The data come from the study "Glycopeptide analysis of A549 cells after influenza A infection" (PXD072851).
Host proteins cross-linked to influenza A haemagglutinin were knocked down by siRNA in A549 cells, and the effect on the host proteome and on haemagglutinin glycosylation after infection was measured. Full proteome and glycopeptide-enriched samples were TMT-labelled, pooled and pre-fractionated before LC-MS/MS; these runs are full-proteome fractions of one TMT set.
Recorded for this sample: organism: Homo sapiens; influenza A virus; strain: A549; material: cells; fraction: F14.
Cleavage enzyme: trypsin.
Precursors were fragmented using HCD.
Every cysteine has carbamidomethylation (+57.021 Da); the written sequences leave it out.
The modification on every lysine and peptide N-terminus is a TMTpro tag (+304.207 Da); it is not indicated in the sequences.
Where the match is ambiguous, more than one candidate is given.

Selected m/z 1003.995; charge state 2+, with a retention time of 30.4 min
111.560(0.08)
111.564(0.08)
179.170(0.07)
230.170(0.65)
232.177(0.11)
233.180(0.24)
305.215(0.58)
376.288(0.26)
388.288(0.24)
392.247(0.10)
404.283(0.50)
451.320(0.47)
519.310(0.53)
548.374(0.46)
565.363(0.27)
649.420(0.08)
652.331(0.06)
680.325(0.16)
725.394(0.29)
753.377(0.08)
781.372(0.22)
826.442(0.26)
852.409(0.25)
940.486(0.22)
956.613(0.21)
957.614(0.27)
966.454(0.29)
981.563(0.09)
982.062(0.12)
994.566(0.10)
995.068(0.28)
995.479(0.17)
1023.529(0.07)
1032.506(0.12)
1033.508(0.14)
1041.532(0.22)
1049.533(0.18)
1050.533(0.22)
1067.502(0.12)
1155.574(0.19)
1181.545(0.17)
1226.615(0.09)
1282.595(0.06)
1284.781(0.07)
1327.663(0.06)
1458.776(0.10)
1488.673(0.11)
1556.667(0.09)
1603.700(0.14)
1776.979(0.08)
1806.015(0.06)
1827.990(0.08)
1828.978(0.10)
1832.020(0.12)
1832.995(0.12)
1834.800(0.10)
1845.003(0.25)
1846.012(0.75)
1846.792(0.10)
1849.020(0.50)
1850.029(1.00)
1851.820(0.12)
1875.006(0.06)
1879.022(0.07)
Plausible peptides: unknown
Neutral mass: 2005.975 Da